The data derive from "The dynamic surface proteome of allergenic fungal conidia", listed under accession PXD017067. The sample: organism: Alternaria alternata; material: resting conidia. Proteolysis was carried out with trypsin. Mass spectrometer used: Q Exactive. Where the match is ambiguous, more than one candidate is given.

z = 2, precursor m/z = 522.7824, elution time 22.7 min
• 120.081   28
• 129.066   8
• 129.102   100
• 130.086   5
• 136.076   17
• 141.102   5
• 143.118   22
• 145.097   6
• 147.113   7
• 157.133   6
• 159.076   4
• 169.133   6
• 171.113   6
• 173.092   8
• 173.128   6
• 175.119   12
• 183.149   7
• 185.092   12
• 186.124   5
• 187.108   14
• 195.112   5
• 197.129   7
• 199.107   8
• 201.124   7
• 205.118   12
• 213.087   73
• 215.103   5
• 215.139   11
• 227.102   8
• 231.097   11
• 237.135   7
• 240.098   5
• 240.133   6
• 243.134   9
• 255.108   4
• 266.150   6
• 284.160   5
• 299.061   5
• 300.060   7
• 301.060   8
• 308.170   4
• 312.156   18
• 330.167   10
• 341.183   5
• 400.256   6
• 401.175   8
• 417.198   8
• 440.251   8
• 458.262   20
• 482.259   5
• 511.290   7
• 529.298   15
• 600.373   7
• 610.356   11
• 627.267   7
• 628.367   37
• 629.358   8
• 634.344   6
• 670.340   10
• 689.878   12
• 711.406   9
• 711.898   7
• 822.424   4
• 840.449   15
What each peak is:
- y2 +VS, 205.118
- y4 +PD, 417.198
- b2 +GI, 171.113
- b4 +KT, 400.256
- b5 +E, 529.298
- b6 +V, 628.367
- b8 +PD, 840.449
- y2-H2O, 187.108
- b5-H2O, 511.290
- b6-H2O, 610.356
- a2, 143.118
- a6, 600.373
- internal VPD, 312.156
- internal TEV, 330.167
- internal KTEV, 458.262
First choice: GIKTEVPDVS
Chance of being right: 99%
Next best: -
Mass error: +0.3 ppm | Intensity explained: 28% | Bond coverage: 5 of 9 | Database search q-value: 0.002 | Peptide ends: one end was not made by the enzyme | Stretches of unproven order: G1-I2, K3-T4, P7-D8, V9-S10